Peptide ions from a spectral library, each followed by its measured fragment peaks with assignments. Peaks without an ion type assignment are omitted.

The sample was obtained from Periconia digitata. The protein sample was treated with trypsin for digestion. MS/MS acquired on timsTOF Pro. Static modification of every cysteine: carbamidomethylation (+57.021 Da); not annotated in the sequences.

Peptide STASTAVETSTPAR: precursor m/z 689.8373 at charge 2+
242.111 = 84 b3-H2O
329.141 = 88 b4-H2O
343.204 = 94 y3
347.149 = 145 b4
501.226 = 89 b6-H2O
531.283 = 66 y5
637.316 = 90 y13-H2O^2+
743.363 = 108 y7-H2O
747.346 = 152 b8
761.371 = 999 y7
860.441 = 394 y8
931.483 = 291 y9
1032.526 = 121 y10
1119.560 = 78 y11
Posterior probability: 99%